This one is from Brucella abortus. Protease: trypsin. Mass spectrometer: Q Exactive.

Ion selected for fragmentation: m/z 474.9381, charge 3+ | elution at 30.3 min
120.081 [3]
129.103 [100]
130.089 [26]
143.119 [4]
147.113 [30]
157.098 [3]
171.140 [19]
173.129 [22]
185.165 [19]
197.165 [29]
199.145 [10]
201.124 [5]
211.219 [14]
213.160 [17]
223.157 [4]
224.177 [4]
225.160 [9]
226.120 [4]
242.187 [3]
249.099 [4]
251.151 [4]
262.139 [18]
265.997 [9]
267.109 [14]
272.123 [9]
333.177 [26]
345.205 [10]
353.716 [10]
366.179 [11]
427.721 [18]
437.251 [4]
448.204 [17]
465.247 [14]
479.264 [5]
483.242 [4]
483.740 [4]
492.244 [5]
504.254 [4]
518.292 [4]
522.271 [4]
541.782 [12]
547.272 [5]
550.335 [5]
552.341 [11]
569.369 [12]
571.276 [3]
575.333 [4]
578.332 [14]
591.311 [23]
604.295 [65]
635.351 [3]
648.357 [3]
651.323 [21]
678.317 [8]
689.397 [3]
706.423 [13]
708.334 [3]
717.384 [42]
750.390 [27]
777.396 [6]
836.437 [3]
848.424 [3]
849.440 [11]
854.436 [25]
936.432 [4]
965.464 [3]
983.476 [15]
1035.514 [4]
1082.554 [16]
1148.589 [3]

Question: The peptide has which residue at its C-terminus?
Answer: K = lysine.

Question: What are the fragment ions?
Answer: y(1) 147.11 | y(2) 262.14 | y(3) 333.18 | y(4) 448.20 | y(5) 547.27 | y(6) 604.30 | y(7) 717.38 | y(8) 854.44 | y(8)^2 427.72 | y(9) 983.48 | y(9)^2 492.24 | y(10) 1082.55 | y(10)^2 541.78 | y(11)^2 591.31 | b(2) 242.19 | b(5) 569.37 | b(6) 706.42 | b(6)^2 353.72 | y(1)-H2O 129.10 | y(8)-H2O 836.44 | y(9)-H2O 965.46 | y(9)-H2O^2 483.24 | b(2)-H2O 224.18 | b(2)-NH3 225.16 | b(5)-NH3 552.34 | b(6)-NH3 689.40 | b(6)-NH3^2 345.21 | GV internal 157.10 | IV-CO internal 185.17 | VV internal 199.15 | IV internal 213.16 | HL-CO internal 223.16 | EH-H2O internal 249.10 | HL internal 251.15 | EH internal 267.11 | GVD internal 272.12 | VEH internal 366.18 | VVEH internal 465.25 | VEHL internal 479.26 | y(9)-H2O^2 13C 483.74

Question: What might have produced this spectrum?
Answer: {"KIVVEHLGVDADK": "99%"}

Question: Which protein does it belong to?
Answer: Acyl carrier protein (acpP, Q57EQ8), residues 10 to 22.

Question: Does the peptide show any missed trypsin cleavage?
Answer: 1 (after K1).

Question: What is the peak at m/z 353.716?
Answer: The signal at m/z 353.716 is annotated b(6)^2: the first 6 residues (KIVVEH), charge 2+.